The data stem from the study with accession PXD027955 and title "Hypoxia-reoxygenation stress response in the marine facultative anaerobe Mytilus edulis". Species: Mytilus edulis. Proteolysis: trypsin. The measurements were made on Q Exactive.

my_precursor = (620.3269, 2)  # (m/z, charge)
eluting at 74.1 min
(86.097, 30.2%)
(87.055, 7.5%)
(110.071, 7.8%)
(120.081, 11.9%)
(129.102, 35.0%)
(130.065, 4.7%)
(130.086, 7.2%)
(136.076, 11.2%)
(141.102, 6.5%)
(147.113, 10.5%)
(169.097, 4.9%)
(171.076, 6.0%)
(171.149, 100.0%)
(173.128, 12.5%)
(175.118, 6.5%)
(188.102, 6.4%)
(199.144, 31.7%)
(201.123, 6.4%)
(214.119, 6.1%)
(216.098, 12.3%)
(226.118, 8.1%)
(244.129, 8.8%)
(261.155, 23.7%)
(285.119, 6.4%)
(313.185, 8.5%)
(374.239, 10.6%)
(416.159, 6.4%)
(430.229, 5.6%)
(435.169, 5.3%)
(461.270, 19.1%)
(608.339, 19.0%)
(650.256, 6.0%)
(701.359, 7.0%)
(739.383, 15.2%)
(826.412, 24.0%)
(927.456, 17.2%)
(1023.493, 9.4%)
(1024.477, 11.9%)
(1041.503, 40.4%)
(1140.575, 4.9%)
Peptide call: VVNTSMFSINK
Chance of being right: 0.99
Mods: none
Chemical formula: C54H90N14O17S
Protein: CAPN5 (MEDL_49413, A0A8S3U057)
Protein positions: 829-839
Neutral mass: 1238.639 Da
Ion assignments:
(86.097, 30.2%) = imm. L/I
(87.055, 7.5%) = imm. N
(110.071, 7.8%) = ?
(120.081, 11.9%) = imm. F
(129.102, 35.0%) = y1-H2O
(130.065, 4.7%) = ?
(130.086, 7.2%) = y1-NH3
(136.076, 11.2%) = ?
(141.102, 6.5%) = ?
(147.113, 10.5%) = y1
(169.097, 4.9%) = ?
(171.076, 6.0%) = ?
(171.149, 100.0%) = a2
(173.128, 12.5%) = int(SI-CO)
(175.118, 6.5%) = ?
(188.102, 6.4%) = int(NT-CO)
(199.144, 31.7%) = b2
(201.123, 6.4%) = int(SI)
(214.119, 6.1%) = int(VN)
(216.098, 12.3%) = int(NT)
(226.118, 8.1%) = ?
(244.129, 8.8%) = y2-NH3
(261.155, 23.7%) = y2
(285.119, 6.4%) = ?
(313.185, 8.5%) = b3
(374.239, 10.6%) = y3
(416.159, 6.4%) = ?
(430.229, 5.6%) = ?
(435.169, 5.3%) = ?
(461.270, 19.1%) = y4
(608.339, 19.0%) = y5
(650.256, 6.0%) = ?
(701.359, 7.0%) = ?
(739.383, 15.2%) = y6
(826.412, 24.0%) = y7
(927.456, 17.2%) = y8
(1023.493, 9.4%) = y9-H2O
(1024.477, 11.9%) = y9-NH3
(1041.503, 40.4%) = y9
(1140.575, 4.9%) = y10